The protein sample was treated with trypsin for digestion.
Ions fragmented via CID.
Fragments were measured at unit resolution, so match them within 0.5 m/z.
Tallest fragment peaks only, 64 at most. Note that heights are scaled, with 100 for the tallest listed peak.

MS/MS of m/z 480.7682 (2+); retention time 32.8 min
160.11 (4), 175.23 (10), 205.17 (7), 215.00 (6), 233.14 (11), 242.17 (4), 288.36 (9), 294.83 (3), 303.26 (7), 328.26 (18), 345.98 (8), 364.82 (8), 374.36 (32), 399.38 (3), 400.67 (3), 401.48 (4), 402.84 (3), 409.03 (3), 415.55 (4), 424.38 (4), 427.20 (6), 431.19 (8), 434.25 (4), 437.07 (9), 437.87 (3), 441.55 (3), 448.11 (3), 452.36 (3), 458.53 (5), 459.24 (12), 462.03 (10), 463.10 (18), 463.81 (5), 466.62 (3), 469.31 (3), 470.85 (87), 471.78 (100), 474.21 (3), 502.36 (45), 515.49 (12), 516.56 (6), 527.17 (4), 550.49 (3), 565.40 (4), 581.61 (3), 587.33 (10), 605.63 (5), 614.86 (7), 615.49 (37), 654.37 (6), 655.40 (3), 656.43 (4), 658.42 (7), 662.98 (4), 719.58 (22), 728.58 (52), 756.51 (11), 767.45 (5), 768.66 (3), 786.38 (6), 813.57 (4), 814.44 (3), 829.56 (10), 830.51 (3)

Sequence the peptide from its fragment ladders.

Precursor m/z = 480.7682, charge = 2+, neutral mass = 959.522 Da.

From the C-terminus, the y series, with water plus one proton (19.018) as its origin:
y1 175.23: +156.21 = R
y2 303.26: +128.03 = K/Q
y3 374.36: +71.10 = A
y4 502.36: +128.00 = K/Q
y5 615.49: +113.13 = L/I
y6 728.58: +113.09 = L/I
y7 829.56: +100.98 = T
Last y ion to whole peptide (MH+): 130.97 = M

Beginning at a proton (1.007), read the b ions from the N-terminus:
b2 233.14: +232.13 = a gap, perhaps C + E, or M + T
b4 459.24: +226.10 = a gap, perhaps E + P, or L/I + L/I
b5 587.33: +128.09 = K/Q
b6 658.42: +71.09 = A
Gap between the last b ion and the whole peptide (MH+, less water): 284.10 = a gap, perhaps F + H, or H + M(+15.99), or K/Q + R

This spectrum was matched to MTLLQAQR, which has a computed mass of 959.522 Da. The steps do not tell L from I or K from Q, so the letters chosen there are not shown by the ladders.

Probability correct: 0.99
Peak assignments:
m/z 471.78: parent-18^2
m/z 728.58: y6
m/z 502.36: y4
m/z 615.49: y5
m/z 374.36: y3
m/z 328.26: b3-18
m/z 459.24: b4
m/z 233.14: b2
m/z 587.33: b5
m/z 175.23: y1
m/z 829.56: y7
m/z 303.26: y2
m/z 205.17: a2
m/z 658.42: b6
m/z 830.51: y7 iso1